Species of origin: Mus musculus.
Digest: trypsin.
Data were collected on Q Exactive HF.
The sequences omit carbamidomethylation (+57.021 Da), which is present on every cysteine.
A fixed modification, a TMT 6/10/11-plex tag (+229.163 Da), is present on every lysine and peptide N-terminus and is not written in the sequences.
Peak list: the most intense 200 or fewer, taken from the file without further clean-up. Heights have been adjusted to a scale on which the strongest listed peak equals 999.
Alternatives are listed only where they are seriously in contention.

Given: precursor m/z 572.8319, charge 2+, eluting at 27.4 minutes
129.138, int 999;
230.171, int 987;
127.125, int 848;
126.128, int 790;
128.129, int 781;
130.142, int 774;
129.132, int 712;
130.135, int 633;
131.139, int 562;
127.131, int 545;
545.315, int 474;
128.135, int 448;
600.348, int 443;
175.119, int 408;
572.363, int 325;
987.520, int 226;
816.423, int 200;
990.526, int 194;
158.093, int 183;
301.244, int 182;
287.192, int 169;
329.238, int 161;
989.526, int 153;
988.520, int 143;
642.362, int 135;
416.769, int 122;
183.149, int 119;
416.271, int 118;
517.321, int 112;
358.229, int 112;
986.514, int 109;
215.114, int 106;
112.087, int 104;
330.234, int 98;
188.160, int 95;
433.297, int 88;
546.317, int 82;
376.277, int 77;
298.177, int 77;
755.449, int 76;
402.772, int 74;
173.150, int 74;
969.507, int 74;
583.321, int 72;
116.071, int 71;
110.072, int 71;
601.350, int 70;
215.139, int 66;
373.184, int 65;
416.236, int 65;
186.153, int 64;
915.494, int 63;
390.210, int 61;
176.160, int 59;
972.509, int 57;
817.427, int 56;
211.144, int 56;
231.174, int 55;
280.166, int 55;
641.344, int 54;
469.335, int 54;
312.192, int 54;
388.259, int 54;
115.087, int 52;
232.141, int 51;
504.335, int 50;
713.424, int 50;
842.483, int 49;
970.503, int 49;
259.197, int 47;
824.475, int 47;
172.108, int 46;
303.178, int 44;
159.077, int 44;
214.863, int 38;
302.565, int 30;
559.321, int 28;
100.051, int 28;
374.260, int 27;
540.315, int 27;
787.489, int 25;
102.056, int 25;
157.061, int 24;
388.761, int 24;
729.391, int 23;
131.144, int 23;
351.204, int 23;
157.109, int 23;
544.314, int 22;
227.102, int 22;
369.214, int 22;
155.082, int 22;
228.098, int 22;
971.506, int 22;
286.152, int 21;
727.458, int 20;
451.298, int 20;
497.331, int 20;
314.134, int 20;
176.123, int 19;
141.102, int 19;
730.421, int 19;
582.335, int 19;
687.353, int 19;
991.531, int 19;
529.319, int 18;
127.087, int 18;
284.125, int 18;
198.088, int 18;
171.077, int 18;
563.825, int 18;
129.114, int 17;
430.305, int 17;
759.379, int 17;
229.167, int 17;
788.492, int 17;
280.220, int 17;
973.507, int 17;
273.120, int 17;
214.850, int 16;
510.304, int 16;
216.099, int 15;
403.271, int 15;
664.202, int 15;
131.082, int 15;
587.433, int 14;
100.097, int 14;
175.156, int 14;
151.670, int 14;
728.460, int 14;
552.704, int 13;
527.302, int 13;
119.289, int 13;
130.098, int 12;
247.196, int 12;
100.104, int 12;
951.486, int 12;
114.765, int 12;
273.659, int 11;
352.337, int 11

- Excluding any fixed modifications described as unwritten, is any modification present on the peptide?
  None to report.

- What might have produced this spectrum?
  VSEPISAGR 99%

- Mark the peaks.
  102.06 -> imm. E, 112.09 -> imm. R-NH3, 126.13 -> reporter ion, 127.13 -> reporter ion, 127.13 -> reporter ion, 128.13 -> reporter ion, 128.14 -> reporter ion, 129.11 -> imm. R, 129.13 -> reporter ion, 129.14 -> reporter ion, 130.14 -> reporter ion, 130.14 -> reporter ion, 131.14 -> reporter ion, 131.14 -> reporter ion, 157.11 -> y1-H2O, 158.09 -> y1-NH3, 175.12 -> y1, 176.12 -> y1 13C, 198.09 -> int. SAG-H2O, 215.11 -> y2-NH3, 216.10 -> int. SAG, 230.17 -> tag ion, 231.17 -> tag ion 13C, 232.14 -> y2, 280.17 -> int. PIS-H2O, 286.15 -> y3-NH3, 298.18 -> int. PIS, 301.24 -> a1, 303.18 -> y3, 314.13 -> int. SEP, 329.24 -> b1, 369.21 -> int. PISA, 373.18 -> y4-NH3, 390.21 -> y4, 416.27 -> b2, 517.32 -> a3, 527.30 -> b3-H2O, 545.32 -> b3, 546.32 -> b3 13C, 563.83 -> precursor-H2O++, 582.34 -> y6-H2O, 583.32 -> y6-NH3, 600.35 -> y6, 601.35 -> y6 13C, 642.36 -> b4, 727.46 -> a5, 728.46 -> a5 13C, 729.39 -> y7, 755.45 -> b5, 816.42 -> y8, 817.43 -> y8 13C, 824.48 -> b6-H2O, 842.48 -> b6

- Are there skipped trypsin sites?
  None.